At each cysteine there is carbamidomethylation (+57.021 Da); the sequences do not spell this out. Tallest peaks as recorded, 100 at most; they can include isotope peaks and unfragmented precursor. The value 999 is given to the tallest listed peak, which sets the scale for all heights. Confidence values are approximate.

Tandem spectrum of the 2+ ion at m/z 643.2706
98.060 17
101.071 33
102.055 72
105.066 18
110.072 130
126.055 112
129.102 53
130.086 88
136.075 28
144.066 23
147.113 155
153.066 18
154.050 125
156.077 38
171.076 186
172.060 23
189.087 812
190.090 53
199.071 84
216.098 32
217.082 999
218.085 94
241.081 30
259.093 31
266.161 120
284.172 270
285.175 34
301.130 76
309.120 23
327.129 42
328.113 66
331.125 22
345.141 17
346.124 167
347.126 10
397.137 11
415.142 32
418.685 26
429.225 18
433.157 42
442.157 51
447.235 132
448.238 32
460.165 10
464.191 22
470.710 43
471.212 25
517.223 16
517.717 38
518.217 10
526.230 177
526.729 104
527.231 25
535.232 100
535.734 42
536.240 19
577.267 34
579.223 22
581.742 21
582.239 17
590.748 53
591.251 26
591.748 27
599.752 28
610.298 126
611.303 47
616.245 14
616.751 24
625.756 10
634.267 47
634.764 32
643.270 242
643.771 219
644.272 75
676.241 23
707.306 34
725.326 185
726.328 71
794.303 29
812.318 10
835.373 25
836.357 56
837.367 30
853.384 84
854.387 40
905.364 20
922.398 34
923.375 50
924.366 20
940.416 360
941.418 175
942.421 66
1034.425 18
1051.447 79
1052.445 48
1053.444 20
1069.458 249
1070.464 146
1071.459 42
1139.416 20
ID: SEESQDYYHK
ID confidence: 99%
Close rivals: none in contention
Modified residues: none
Matched intensity: 87%
Backbone bonds with an ion: 9 of 9
Protein's organism: Homo sapiens
Residues the ladder does not order: none
What each peak is:
- 217.082: b2
- 189.087: a2
- 940.416: y7
- 284.172: y2
- 1069.458: y8
- 643.270: prec++
- 643.771: prec++ 13C
- 725.326: y5
- 526.230: y8-H2O++
- 941.418: y7 13C
- 346.124: b3
- 147.113: y1
- 1070.464: y8 13C
- 447.235: y3
- 110.072: imm. H
- 610.298: y4
- 266.161: y2-H2O
- 526.729: y8-H2O++ 13C
- 535.232: y8++
- 218.085: b2 13C
- 130.086: y1-NH3
- 853.384: y6
- 199.071: b2-H2O
- 1051.447: y8-H2O
- 301.130: YH internal
- 644.272: prec++ 13C2
- 102.055: imm. E
- 726.328: y5 13C
- 328.113: b3-H2O
- 942.421: y7 13C2
- 836.357: y6-NH3
- 590.748: y9-H2O++
- 190.090: a2 13C
- 129.102: y1-H2O
- 1052.445: y8-H2O 13C
- 634.267: prec-H2O++
- 611.303: y4 13C
- 470.710: y7++
- 327.129: ESQ-H2O internal
- 1071.459: y8 13C2
- 433.157: b4
- 535.734: y8++ 13C
- 854.387: y6 13C
- 285.175: y2 13C
- 922.398: y7-H2O
- 101.071: imm. Q
- 448.238: y3 13C
- 216.098: SQ internal
- 634.764: prec-H2O++ 13C
- 415.142: b4-H2O
- 259.093: EE internal
- 837.367: y6-NH3 13C
- 241.081: EE-H2O internal
- 136.075: imm. Y
- 599.752: y9++
- 591.748: y9-H2O++ 13C2
- 418.685: y6-NH3++
- 591.251: y9-H2O++ 13C
- 471.212: y7++ 13C
- 835.373: y6-H2O
- 527.231: y8-H2O++ 13C2
- 676.241: b6
- 579.223: DYYH internal
- 464.191: YYH internal
- 331.125: SQD internal
- 1053.444: y8-H2O 13C2
- 536.240: y8++ 13C2
- 429.225: y3-H2O
- 345.141: ESQ internal
- 347.126: b3 13C
- 460.165: ESQD internal

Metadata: The sample was taken from Homo sapiens. Sample details: material: peripheral blood mononuclear cell nuclear extract; treatment: none (nuclear proteome); extract: nuclear extract, FASP digest; method: label-free, SAX fractionation; fraction: SAX pH 6. Fragmentation mode: HCD.